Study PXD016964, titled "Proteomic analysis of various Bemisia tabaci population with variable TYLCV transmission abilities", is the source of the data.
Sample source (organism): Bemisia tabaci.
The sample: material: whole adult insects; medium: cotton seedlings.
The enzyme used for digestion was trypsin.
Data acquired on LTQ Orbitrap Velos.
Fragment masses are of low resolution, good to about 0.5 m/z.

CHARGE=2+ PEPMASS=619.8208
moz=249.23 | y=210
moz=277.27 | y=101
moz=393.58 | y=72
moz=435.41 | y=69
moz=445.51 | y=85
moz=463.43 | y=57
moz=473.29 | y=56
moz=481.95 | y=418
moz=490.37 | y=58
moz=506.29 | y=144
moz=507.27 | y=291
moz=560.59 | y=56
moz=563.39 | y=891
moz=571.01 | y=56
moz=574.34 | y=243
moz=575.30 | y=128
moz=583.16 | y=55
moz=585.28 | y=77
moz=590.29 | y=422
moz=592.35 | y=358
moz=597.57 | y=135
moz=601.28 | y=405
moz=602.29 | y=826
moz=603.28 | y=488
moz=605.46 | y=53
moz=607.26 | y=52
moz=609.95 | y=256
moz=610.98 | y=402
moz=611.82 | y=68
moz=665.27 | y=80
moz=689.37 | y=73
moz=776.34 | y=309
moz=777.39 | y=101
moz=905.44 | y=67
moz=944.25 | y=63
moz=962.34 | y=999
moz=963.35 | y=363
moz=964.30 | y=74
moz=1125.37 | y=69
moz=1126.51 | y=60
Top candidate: IYGESDEAVKK
Estimated probability: 0.90
Mods: none; Theoretical neutral mass: 1237.6190 Da; Precursor mass error: +6.5 ppm; Matched intensity: 52%; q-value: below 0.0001; Protein match: Agenet-like domain-containing protein (BEMITA_LOCUS2361, A0A9N9ZZB3); Precursor neutral mass: 1237.627 Da
Matched peaks: y9+ (962.34) | y10++ (563.39) | y9++ (481.95) | parent-H2O++ (610.98) | y9+ 13C (963.35) | y7+ (776.34) | y5+ (574.34) | a2+ (249.23) | y7+ 13C (777.39) | b2+ (277.27) | y4+ (445.51) | b6+ (665.27) | y6+ (689.37) | a4+ (435.41) | y10+ (1125.37) | y8+ (905.44) | y10+ 13C (1126.51) | b4+ (463.43)